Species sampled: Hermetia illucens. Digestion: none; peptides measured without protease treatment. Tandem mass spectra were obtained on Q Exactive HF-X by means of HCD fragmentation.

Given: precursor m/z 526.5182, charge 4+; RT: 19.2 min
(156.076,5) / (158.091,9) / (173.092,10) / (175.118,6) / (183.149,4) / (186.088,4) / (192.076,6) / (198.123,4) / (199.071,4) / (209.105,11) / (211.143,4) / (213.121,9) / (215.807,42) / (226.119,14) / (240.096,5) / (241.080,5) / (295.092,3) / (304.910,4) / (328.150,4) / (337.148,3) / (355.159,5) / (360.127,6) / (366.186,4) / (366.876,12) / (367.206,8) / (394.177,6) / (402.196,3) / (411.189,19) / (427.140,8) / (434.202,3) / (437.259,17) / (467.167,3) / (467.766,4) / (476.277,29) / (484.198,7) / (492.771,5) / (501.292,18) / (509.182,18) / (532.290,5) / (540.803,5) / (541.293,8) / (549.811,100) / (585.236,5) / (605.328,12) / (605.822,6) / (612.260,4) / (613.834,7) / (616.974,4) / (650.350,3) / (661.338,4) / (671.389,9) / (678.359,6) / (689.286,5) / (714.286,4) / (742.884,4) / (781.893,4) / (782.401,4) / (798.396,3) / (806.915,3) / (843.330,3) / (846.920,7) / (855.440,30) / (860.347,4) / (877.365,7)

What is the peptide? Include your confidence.
NAAHPQEEQPQGQPIRRF - 99%

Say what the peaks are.
y7++ = 437.259, y8++ = 501.292, y9++ = 549.811, y9+++ = 366.876, y10++ = 613.834, y11++ = 678.359, y12++ = 742.884, y13++ = 806.915, y14++ = 855.440, b2 = 186.088, b4 = 394.177, b8 = 877.365, y5-NH3 = 671.389, y8-NH3++ = 492.771, y9-NH3++ = 541.293, y10-NH3++ = 605.328, y13-NH3++ = 798.396, y14-NH3++ = 846.920, b3-NH3 = 240.096, b8-NH3 = 860.347, a2 = 158.091, a4 = 366.186, PI-CO internal = 183.149, PQ-CO internal = 198.123, AH internal = 209.105, PI internal = 211.143, PQ internal = 226.119, PQE-H2O internal = 337.148, PQE internal = 355.159, PQEEQ internal = 612.260